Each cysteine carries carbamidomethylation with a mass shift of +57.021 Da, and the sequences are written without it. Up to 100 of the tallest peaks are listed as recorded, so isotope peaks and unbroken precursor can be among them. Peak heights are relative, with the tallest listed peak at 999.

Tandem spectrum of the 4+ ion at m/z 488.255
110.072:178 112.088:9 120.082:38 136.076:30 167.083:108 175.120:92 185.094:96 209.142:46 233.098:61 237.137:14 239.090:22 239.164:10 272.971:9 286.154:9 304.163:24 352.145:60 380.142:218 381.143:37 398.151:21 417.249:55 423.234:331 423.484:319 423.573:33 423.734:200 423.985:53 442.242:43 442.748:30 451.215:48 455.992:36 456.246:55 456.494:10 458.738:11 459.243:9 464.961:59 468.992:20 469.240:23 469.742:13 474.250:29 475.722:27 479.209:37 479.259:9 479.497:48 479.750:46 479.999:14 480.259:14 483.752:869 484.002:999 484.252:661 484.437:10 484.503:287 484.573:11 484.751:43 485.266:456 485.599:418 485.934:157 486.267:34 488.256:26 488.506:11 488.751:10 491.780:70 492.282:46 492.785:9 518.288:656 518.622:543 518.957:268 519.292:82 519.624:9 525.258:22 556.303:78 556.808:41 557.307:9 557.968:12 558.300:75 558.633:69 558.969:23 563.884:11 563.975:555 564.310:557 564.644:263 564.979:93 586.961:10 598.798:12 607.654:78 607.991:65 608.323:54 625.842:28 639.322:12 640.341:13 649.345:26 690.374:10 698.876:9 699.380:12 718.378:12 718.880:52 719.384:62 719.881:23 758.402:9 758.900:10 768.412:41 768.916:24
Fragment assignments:
precursor-NH3++++: 484.002
precursor-H2O++++: 483.752
precursor-NH3++++ iso1: 484.252
y11+++: 518.288
y12+++ iso1: 564.310
y12+++: 563.975
y11+++ iso1: 518.622
y10+++: 485.266
y10+++ iso1: 485.599
y9+++: 423.234
precursor-NH3++++ iso2: 484.503
y11+++ iso2: 518.957
y12+++ iso2: 564.644
b3-H2O+: 380.142
imm H: 110.072
y10+++ iso2: 485.934
y12+++ iso3: 564.979
y1+: 175.120
y11+++ iso3: 519.292
y13+++: 607.654
y8++: 556.303
y7++: 491.780
y13+++ iso1: 607.991
y5-NH3+: 719.384
a2+: 233.098
y13++++ iso1: 456.246
y3+: 417.249
y13+++ iso2: 608.323
y10-NH3++: 718.880
int. HV-CO: 209.142
y7++ iso1: 492.282
precursor-NH3++++ iso3: 484.751
y6++: 442.242
y8++ iso1: 556.808
y11-NH3++: 768.412
imm F: 120.082
b4-H2O+: 479.209
b3-H2O+ iso1: 381.143
y13++++: 455.992
y10+++ iso3: 486.267
imm Y: 136.076
y9-NH3++: 625.842
b7-H2O++: 475.722
precursor++++: 488.256
y2+: 304.163
y11-NH3++ iso1: 768.916
b8-H2O++: 525.258
b3+: 398.151
int. HV: 237.137
b9-H2O++: 598.798
precursor++++ iso1: 488.506
y13++++ iso2: 456.494
y7++ iso2: 492.785
y2-H2O+: 286.154
y8++ iso2: 557.307
imm R-NH3: 112.088
Call: EMHVWREVFYRLER
Certainty: 0.99
Formula: C89H132N26O22S | Theoretical neutral mass: 1948.9730 Da | From protein: Activity-regulated cytoskeleton-associated protein (ARC, Q7LC44) | Protein positions: 112-125 | Taxon: Homo sapiens | Measured neutral mass: 1948.991 Da

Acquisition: The origin of the sample is Homo sapiens. Cleavage enzyme: trypsin. How were the ions fragmented? By HCD.